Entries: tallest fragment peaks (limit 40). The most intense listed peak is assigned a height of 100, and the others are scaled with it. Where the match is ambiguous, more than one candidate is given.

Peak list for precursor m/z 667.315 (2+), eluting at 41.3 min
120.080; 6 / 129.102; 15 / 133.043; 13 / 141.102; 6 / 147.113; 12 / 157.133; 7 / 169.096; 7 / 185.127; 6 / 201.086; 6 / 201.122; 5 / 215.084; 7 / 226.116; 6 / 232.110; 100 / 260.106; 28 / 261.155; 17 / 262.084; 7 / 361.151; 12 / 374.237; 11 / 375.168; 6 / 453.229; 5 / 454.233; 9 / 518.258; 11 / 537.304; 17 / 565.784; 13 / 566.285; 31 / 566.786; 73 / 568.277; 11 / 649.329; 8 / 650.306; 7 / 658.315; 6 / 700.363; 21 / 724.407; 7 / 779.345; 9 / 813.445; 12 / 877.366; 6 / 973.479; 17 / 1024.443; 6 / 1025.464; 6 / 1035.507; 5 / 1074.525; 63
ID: C[+57.0215]VTC[+57.0215]IYYLNK (confidence 99%)
Modified residues: carbamidomethylation on C1 and carbamidomethylation on C4 | Formula: C59H92N14O17S2 | Calculated mass: 1332.6206 Da | Bonds covered: 8 of 9 | Source protein: Egl nine homolog 1 (EGLN1, Q9GZT9) | Protein's organism: Homo sapiens | Residues the ladder does not order: C1-V2
Peak identities: y1 (147.113), y2 (261.155), y3 (374.237), y4 (537.304), y5 (700.363), y6 (813.445), y7 (973.479), y8 (1074.525), b2 (260.106), b3 (361.151), y1-H2O (129.102), a1 (133.043), a2 (232.110), precursor-H2O^2 (658.315), internal VT (201.122), internal TC[+57.0215] (262.084), internal TC[+57.0215]I (375.168)

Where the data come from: The sample was obtained from Homo sapiens. The sample: material: colon biopsy tissue; clinical group: severe ulcerative colitis; treatment: none (no infliximab history). Peptides were produced with trypsin as the protease. Precursors were fragmented using HCD; instrument: Orbitrap Exploris 480.